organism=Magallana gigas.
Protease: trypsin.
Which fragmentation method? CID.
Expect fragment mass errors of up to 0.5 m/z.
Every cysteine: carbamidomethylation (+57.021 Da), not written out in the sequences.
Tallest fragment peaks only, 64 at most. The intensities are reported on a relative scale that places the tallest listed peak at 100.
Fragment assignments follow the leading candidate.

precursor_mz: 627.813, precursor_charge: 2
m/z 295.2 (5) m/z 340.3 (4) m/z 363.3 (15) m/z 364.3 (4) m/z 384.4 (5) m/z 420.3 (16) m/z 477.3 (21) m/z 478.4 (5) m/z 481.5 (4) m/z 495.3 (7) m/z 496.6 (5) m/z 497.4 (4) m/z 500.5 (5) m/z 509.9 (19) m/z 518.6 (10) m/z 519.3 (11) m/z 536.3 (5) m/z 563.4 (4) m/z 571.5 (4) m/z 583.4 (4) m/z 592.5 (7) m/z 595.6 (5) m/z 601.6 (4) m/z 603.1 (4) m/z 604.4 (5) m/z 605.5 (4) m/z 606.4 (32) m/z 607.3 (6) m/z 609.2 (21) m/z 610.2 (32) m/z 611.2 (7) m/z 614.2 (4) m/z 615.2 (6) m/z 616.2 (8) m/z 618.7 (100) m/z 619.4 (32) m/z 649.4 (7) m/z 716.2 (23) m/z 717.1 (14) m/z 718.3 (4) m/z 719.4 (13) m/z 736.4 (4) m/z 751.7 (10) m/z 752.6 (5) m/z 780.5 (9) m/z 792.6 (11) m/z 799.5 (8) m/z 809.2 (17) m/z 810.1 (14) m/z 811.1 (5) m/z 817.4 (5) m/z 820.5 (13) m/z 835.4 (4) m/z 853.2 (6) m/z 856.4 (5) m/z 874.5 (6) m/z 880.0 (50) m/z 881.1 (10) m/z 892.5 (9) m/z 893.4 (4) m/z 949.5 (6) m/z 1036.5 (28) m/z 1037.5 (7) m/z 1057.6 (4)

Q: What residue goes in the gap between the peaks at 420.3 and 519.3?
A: The observed gap, 99.0, agrees with the residue mass of valine (V), 99.1.

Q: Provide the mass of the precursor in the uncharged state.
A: First m/z − 1.00728, then × 2: 1253.611 Da.

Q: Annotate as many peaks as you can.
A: 363.3 is y(3) +SEK; 420.3 is y(4) +G; 519.3 is y(5) +V; 606.4 is y(6) +S; 719.4 is y(7) +L; 820.5 is y(8) +T; 949.5 is y(9) +E; 1036.5 is y(10) +S; 536.3 is b(5); 649.4 is b(6) +L; 736.4 is b(7) +S; 835.4 is b(8) +V; 892.5 is b(9) +G; 509.9 is y(10)-H2O²⁺; 817.4 is b(8)-H2O; 874.5 is b(9)-H2O; 618.7 is precursor-H2O²⁺; 364.3 is y(3) M+1; 607.3 is y(6) M+1; 893.4 is b(9) M+1; 1037.5 is y(10) M+1

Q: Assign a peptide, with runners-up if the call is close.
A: {"AFSETLSVGSEK": "secure, 99%"}

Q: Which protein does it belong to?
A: protein-glutamine gamma-glutamyltransferase (CGI_10009854, K1QKI2), residues 1419 to 1430; it is shared, with other genes numbering 2.

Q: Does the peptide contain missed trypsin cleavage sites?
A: Missed cleavages: none.

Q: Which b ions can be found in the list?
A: b5, b6, b7, b8 and b9.

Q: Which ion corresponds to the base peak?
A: The annotation at m/z 618.7 is precursor-H2O²⁺, which stands for the whole peptide after loss of water.